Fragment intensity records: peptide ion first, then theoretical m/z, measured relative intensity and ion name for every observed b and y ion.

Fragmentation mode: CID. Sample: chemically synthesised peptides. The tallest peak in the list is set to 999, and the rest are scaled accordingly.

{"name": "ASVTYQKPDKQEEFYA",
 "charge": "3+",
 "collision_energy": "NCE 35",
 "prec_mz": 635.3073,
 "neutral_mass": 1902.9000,
 "msms": [[253.118, 80, "y(2)"], [258.145, 10, "b(3)"], [359.193, 30, "b(4)"], [400.187, 20, "y(3)"], [522.256, 10, "b(5)"], [563.756, 10, "y(9)++"], [623.825, 60, "b(11)++"], [627.804, 30, "y(10)++"], [688.346, 20, "b(12)++"], [691.833, 70, "y(11)++"], [752.868, 90, "b(13)++"], [773.365, 180, "y(12)++"], [778.409, 20, "b(7)"], [823.888, 380, "y(13)++"], [826.402, 999, "b(14)++"], [873.423, 190, "y(14)++"], [907.933, 829, "b(15)++"], [916.939, 30, "y(15)++"]]}

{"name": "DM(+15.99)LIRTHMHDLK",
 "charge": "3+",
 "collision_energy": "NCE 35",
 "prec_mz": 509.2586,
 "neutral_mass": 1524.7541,
 "msms": [[260.197, 330, "y(2)"], [263.070, 20, "b(2)"], [375.224, 20, "y(3)"], [376.154, 20, "b(3)"], [442.226, 30, "b(7)++"], [489.238, 20, "b(4)"], [519.269, 20, "y(8)++"], [575.811, 40, "y(9)++"], [576.276, 80, "b(9)++"], [632.353, 160, "y(10)++"], [633.790, 999, "b(10)++"], [643.323, 30, "y(5)"], [690.332, 160, "b(11)++"], [883.445, 10, "b(7)"], [1014.486, 20, "b(8)"]]}

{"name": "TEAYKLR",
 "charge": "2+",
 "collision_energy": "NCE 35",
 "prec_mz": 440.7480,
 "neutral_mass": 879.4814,
 "msms": [[175.119, 40, "y(1)"], [231.098, 390, "b(2)"], [288.203, 90, "y(2)"], [290.184, 10, "y(4)++"], [302.135, 150, "b(3)"], [325.703, 569, "y(5)++"], [390.224, 150, "y(6)++"], [416.298, 170, "y(3)"], [465.198, 30, "b(4)"], [579.361, 330, "y(4)"], [650.398, 999, "y(5)"], [706.377, 40, "b(6)"], [779.441, 10, "y(6)"]]}

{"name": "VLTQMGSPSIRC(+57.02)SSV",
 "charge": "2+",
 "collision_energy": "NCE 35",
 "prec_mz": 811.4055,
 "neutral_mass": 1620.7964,
 "msms": [[292.150, 40, "y(3)"], [314.207, 80, "b(3)"], [404.703, 60, "y(7)++"], [442.266, 70, "b(4)"], [452.181, 20, "y(4)"], [496.745, 50, "y(9)++"], [525.256, 30, "y(10)++"], [573.307, 240, "b(5)"], [585.819, 160, "b(11)++"], [608.282, 100, "y(5)"], [630.328, 240, "b(6)"], [654.805, 180, "y(12)++"], [665.834, 250, "b(12)++"], [709.350, 999, "b(13)++"], [717.360, 150, "b(7)"], [721.366, 40, "y(6)"], [752.866, 70, "b(14)++"], [761.871, 120, "y(14)++"], [905.451, 639, "y(8)"], [992.483, 230, "y(9)"], [1049.504, 639, "y(10)"], [1170.630, 20, "b(11)"], [1180.545, 130, "y(11)"], [1308.604, 30, "y(12)"], [1330.661, 210, "b(12)"], [1409.651, 60, "y(13)"], [1417.693, 70, "b(13)"]]}

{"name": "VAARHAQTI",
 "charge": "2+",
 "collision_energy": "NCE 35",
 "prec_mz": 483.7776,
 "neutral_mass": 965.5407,
 "msms": [[171.113, 30, "b(2)"], [199.629, 40, "b(4)++"], [233.150, 260, "y(2)"], [242.150, 10, "b(3)"], [303.677, 40, "b(6)++"], [361.208, 80, "y(3)"], [367.706, 999, "b(7)++"], [398.251, 160, "b(4)"], [418.230, 799, "b(8)++"], [432.245, 30, "y(4)"], [434.243, 210, "y(8)++"], [535.310, 160, "b(5)"], [569.304, 90, "y(5)"], [606.347, 300, "b(6)"], [725.405, 40, "y(6)"], [734.406, 440, "b(7)"], [796.442, 110, "y(7)"], [835.453, 20, "b(8)"], [867.480, 20, "y(8)"]]}

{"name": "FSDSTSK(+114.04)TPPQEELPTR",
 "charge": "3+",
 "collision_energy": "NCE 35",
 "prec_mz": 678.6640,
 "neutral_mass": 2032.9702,
 "msms": [[235.108, 10, "b(2)"], [350.135, 20, "b(3)"], [373.219, 70, "y(3)"], [437.167, 20, "b(4)"], [484.720, 10, "b(8)++"], [485.254, 50, "y(8)++"], [486.303, 60, "y(4)"], [533.246, 10, "b(9)++"], [533.780, 999, "y(9)++"], [538.214, 30, "b(5)"], [581.772, 30, "b(10)++"], [584.304, 150, "y(10)++"], [615.346, 60, "y(5)"], [625.246, 20, "b(6)"], [645.802, 20, "b(11)++"], [705.373, 60, "y(11)++"], [710.323, 20, "b(12)++"], [744.389, 80, "y(6)"], [748.889, 120, "y(12)++"], [774.844, 20, "b(13)++"], [799.413, 60, "y(13)++"], [831.386, 40, "b(14)++"], [842.929, 40, "y(14)++"], [867.384, 50, "b(7)"], [872.447, 20, "y(7)"], [879.913, 20, "b(15)++"], [900.442, 170, "y(15)++"], [943.958, 60, "y(16)++"], [968.432, 260, "b(8)"], [969.500, 150, "y(8)"], [1065.485, 10, "b(9)"], [1066.553, 60, "y(9)"]]}

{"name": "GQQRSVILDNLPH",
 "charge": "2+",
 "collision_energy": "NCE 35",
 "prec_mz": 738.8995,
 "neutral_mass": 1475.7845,
 "msms": [[253.130, 230, "y(2)"], [366.214, 10, "y(3)"], [470.247, 20, "b(4)"], [480.257, 110, "y(4)"], [499.275, 20, "b(9)++"], [556.296, 30, "b(10)++"], [557.279, 20, "b(5)"], [595.283, 90, "y(5)"], [612.838, 80, "b(11)++"], [646.359, 20, "y(11)++"], [656.347, 60, "b(6)"], [661.365, 40, "b(12)++"], [708.367, 90, "y(6)"], [710.389, 10, "y(12)++"], [769.432, 130, "b(7)"], [821.452, 40, "y(7)"], [882.516, 130, "b(8)"], [997.543, 330, "b(9)"], [1007.552, 10, "y(9)"], [1111.585, 90, "b(10)"], [1224.670, 999, "b(11)"]]}

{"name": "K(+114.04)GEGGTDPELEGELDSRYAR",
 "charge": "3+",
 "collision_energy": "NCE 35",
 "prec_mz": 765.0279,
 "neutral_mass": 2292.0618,
 "msms": [[243.619, 20, "b(4)++"], [246.156, 10, "y(2)"], [283.164, 20, "y(4)++"], [300.167, 120, "b(2)"], [322.654, 10, "b(6)++"], [326.680, 280, "y(5)++"], [384.193, 10, "y(6)++"], [409.219, 50, "y(3)"], [428.693, 20, "b(8)++"], [429.209, 300, "b(3)"], [440.735, 90, "y(7)++"], [486.231, 70, "b(4)"], [505.257, 30, "y(8)++"], [533.767, 300, "y(9)++"], [543.252, 60, "b(5)"], [565.320, 30, "y(4)"], [598.289, 100, "y(10)++"], [614.278, 40, "b(11)++"], [642.789, 60, "b(12)++"], [644.300, 100, "b(6)"], [652.353, 260, "y(5)"], [654.831, 360, "y(11)++"], [719.352, 90, "y(12)++"], [759.327, 50, "b(7)"], [767.878, 450, "y(13)++"], [821.366, 10, "b(15)++"], [825.392, 120, "y(14)++"], [856.380, 20, "b(8)"], [875.916, 160, "y(15)++"], [880.464, 30, "y(7)"], [904.427, 410, "y(16)++"], [932.937, 849, "y(17)++"], [942.932, 40, "b(17)++"], [985.422, 60, "b(9)"], [997.458, 420, "y(18)++"], [1009.506, 20, "y(8)"], [1024.464, 50, "b(18)++"], [1025.969, 999, "y(19)++"], [1059.982, 80, "b(19)++"], [1066.528, 20, "y(9)"], [1098.506, 40, "b(10)"], [1195.570, 30, "y(10)"], [1227.549, 40, "b(11)"], [1413.613, 10, "b(13)"], [1641.724, 30, "b(15)"]]}

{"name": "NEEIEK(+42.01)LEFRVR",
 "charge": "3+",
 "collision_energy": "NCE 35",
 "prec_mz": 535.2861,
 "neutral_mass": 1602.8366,
 "msms": [[215.648, 30, "y(3)++"], [244.093, 90, "b(2)"], [289.182, 10, "y(4)++"], [353.703, 20, "y(5)++"], [373.135, 60, "b(3)"], [410.245, 30, "y(6)++"], [486.219, 30, "b(4)"], [495.298, 70, "y(7)++"], [559.819, 270, "y(8)++"], [616.362, 370, "y(9)++"], [680.883, 999, "y(10)++"], [745.404, 60, "y(11)++"]]}

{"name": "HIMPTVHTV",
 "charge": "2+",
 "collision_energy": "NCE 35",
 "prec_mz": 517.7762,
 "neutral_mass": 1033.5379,
 "msms": [[219.134, 60, "y(2)"], [228.134, 20, "y(4)++"], [251.150, 619, "b(2)"], [327.184, 10, "y(6)++"], [356.193, 130, "y(3)"], [382.191, 150, "b(3)"], [408.713, 769, "b(7)++"], [449.247, 10, "y(8)++"], [455.261, 20, "y(4)"], [459.237, 999, "b(8)++"], [479.243, 10, "b(4)"], [556.309, 10, "y(5)"], [580.291, 20, "b(5)"], [653.362, 320, "y(6)"], [679.360, 330, "b(6)"], [784.402, 929, "y(7)"], [816.419, 120, "b(7)"], [897.486, 110, "y(8)"], [917.466, 20, "b(8)"]]}

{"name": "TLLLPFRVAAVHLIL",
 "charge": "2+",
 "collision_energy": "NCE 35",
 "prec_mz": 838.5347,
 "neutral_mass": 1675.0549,
 "msms": [[328.223, 30, "b(3)"], [495.329, 70, "y(4)"], [496.324, 30, "y(9)++"], [591.374, 10, "b(11)++"], [594.397, 30, "y(5)"], [618.385, 20, "y(11)++"], [659.903, 519, "b(12)++"], [665.434, 20, "y(6)"], [674.927, 30, "y(12)++"], [716.445, 999, "b(13)++"], [731.469, 20, "y(13)++"], [736.472, 10, "y(7)"], [772.987, 480, "b(14)++"], [788.011, 10, "y(14)++"], [940.598, 10, "b(8)"], [991.641, 20, "y(9)"], [1011.635, 30, "b(9)"], [1082.672, 50, "b(10)"], [1181.740, 290, "b(11)"], [1235.762, 70, "y(11)"], [1318.799, 20, "b(12)"]]}

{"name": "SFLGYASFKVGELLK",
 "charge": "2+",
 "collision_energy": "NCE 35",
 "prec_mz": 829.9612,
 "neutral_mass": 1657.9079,
 "msms": [[260.197, 34, "y(2)"], [348.192, 34, "b(3)"], [373.281, 85, "y(3)"], [405.213, 85, "b(4)"], [467.292, 17, "y(8)++"], [502.324, 17, "y(4)"], [510.808, 34, "y(9)++"], [546.327, 34, "y(10)++"], [550.792, 34, "b(10)++"], [559.345, 254, "y(5)"], [568.277, 51, "b(5)"], [579.303, 17, "b(11)++"], [627.858, 169, "y(11)++"], [639.314, 68, "b(6)"], [643.824, 34, "b(12)++"], [656.369, 576, "y(12)++"], [658.413, 271, "y(6)"], [700.366, 51, "b(13)++"], [712.911, 999, "y(13)++"], [726.346, 34, "b(7)"], [756.909, 119, "b(14)++"], [786.508, 372, "y(7)"], [873.414, 68, "b(8)"], [933.577, 254, "y(8)"], [1001.509, 51, "b(9)"], [1020.609, 728, "y(9)"], [1091.646, 863, "y(10)"], [1100.578, 203, "b(10)"], [1157.599, 51, "b(11)"], [1254.709, 186, "y(11)"], [1286.642, 135, "b(12)"], [1311.731, 356, "y(12)"], [1399.726, 135, "b(13)"], [1424.815, 68, "y(13)"], [1512.810, 152, "b(14)"]]}

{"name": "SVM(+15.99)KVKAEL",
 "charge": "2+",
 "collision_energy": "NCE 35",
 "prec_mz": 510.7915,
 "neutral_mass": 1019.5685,
 "msms": [[187.108, 139, "b(2)"], [332.182, 28, "y(3)"], [334.143, 111, "b(3)"], [417.741, 999, "y(7)++"], [445.244, 389, "b(8)++"], [460.277, 222, "y(4)"], [462.238, 55, "b(4)"], [467.276, 83, "y(8)++"], [559.345, 222, "y(5)"], [561.307, 194, "b(5)"], [687.440, 250, "y(6)"], [689.401, 111, "b(6)"], [760.439, 83, "b(7)"], [834.475, 305, "y(7)"], [889.481, 28, "b(8)"]]}

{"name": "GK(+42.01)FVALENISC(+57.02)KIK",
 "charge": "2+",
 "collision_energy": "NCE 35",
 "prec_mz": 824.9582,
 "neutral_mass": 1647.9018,
 "msms": [[260.197, 30, "y(2)"], [375.203, 410, "b(3)"], [388.292, 50, "y(3)"], [431.744, 20, "y(7)++"], [474.271, 90, "b(4)"], [545.308, 150, "b(5)"], [548.323, 100, "y(4)"], [552.808, 20, "y(9)++"], [588.326, 50, "y(10)++"], [631.316, 10, "b(11)++"], [635.354, 340, "y(5)"], [637.860, 150, "y(11)++"], [658.392, 150, "b(6)"], [695.363, 20, "b(12)++"], [711.395, 450, "y(12)++"], [748.439, 110, "y(6)"], [751.905, 20, "b(13)++"], [787.435, 140, "b(7)"], [796.447, 90, "y(13)++"], [862.482, 440, "y(7)"], [901.478, 40, "b(8)"], [991.524, 689, "y(8)"], [1014.562, 150, "b(9)"], [1101.594, 60, "b(10)"], [1104.608, 709, "y(9)"], [1175.645, 999, "y(10)"], [1261.625, 40, "b(11)"], [1274.714, 360, "y(11)"], [1389.719, 70, "b(12)"], [1421.782, 210, "y(12)"], [1502.804, 230, "b(13)"]]}